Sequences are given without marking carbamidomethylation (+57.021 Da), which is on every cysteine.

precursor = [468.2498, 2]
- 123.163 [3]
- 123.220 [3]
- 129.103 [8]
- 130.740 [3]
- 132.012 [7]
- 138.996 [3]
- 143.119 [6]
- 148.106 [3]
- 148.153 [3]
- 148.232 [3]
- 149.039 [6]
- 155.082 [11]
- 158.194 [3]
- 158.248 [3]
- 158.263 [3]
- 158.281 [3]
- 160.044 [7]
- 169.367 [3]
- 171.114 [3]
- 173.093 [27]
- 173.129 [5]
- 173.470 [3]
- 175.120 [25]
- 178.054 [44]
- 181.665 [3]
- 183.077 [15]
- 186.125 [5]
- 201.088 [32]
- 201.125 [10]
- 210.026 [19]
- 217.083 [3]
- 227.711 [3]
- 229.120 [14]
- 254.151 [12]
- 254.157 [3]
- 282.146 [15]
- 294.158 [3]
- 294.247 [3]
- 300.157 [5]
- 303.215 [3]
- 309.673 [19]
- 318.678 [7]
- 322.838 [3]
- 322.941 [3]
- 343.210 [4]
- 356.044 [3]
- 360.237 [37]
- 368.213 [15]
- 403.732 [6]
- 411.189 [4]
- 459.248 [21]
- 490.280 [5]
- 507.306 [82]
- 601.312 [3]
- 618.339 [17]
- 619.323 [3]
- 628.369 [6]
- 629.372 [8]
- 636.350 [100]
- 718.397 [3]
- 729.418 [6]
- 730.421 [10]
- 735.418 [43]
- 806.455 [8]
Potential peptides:
1) EAVEFGKR (0.99)
Modifications: none
Formula: C41H66N12O13
Explained intensity: 72%
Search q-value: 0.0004
From protein: LL-diaminopimelate aminotransferase (dapC, Q1Q3U7)
Measured neutral mass: 934.485 Da
Order not fixed by the main ion series: none
Interpreted peaks: 143.119 (internal-AV-CO) | 171.114 (internal-AV) | 173.093 (a2) | 175.120 (y1) | 183.077 (b2-H2O) | 186.125 (internal-GK) | 201.088 (b2) | 201.125 (internal-VE-CO) | 229.120 (internal-VE) | 254.157 (y4^2) | 282.146 (b3-H2O) | 300.157 (b3) | 303.215 (y2) | 309.673 (y5-H2O^2) | 318.678 (y5^2) | 343.210 (y3-NH3) | 360.237 (y3) | 368.213 (y6^2) | 403.732 (y7^2) | 411.189 (b4-H2O) | 459.248 (parent-H2O^2) | 490.280 (y4-NH3) | 507.306 (y4) | 618.339 (y5-H2O) | 619.323 (y5-NH3) | 636.350 (y5) | 718.397 (y6-NH3) | 735.418 (y6) | 806.455 (y7)

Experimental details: The sample was obtained from Candidatus Kuenenia stuttgartensis. Sample conditions: run type: fraction series; strain: CSTR1; material: cell extract; extract: size exclusion fraction F18 (0.5 mL); fraction: F18. The proteins underwent trypsin digestion. Acquired on Orbitrap Fusion with HCD.